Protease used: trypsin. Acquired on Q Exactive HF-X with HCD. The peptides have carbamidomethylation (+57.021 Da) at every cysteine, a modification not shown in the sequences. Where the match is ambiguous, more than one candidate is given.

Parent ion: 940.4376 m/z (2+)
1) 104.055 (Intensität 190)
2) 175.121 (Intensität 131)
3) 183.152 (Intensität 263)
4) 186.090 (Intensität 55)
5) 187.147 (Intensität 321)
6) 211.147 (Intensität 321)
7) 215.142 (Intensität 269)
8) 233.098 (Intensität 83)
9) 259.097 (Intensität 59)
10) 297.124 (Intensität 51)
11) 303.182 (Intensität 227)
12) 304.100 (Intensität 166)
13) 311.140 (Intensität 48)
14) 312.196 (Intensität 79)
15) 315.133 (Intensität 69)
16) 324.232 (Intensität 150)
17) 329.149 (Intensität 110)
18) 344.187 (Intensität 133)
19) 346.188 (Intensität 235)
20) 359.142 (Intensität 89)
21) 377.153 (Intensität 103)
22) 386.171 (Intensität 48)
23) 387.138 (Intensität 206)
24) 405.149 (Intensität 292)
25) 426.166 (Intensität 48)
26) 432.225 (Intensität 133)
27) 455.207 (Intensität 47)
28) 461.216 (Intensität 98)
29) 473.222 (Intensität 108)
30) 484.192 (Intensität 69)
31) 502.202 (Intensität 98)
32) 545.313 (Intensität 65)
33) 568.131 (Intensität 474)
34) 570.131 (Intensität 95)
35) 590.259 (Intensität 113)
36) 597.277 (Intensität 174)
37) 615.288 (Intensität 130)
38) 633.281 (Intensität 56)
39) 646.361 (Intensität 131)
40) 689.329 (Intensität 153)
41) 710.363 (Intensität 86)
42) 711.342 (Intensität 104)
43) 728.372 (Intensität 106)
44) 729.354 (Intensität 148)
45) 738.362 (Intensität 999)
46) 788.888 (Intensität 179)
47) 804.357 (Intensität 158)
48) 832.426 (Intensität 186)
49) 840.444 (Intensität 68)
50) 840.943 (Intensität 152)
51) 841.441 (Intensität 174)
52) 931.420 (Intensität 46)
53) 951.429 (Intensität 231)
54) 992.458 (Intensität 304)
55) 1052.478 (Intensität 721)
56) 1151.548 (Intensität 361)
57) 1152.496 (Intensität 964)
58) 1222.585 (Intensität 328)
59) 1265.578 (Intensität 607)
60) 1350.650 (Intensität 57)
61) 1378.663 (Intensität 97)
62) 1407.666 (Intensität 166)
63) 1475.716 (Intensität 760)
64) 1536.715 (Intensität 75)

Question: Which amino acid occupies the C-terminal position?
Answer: Arginine, written R.

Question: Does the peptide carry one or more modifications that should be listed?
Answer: Yes, the peptide is modified: deamidation on N1.

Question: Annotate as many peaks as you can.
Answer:
175.121: y1
303.182: y2
432.225: y3
545.313: y4
646.361: y5
832.426: y7
992.458: y8
1152.496: y9
1265.578: y10
1378.663: y11
1475.716: y12
738.362: y12^2
788.888: y13^2
304.100: b3
405.149: b4
502.202: b5
615.288: b6
728.372: b7
729.354: y12-H2O^2
387.138: b4-H2O
484.192: b5-H2O
597.277: b6-H2O
710.363: b7-H2O
711.342: b7-NH3
377.153: a4
931.420: p-H2O^2
183.152: internal PI-CO
187.147: internal TL-CO
211.147: internal PI
215.142: internal TL
233.098: internal MT
312.196: internal TPI
324.232: internal PII
344.187: internal ETL
104.055: immonium M

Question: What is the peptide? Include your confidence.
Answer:
  N[+0.9840]GMTPIICCGETLEQR: 0.98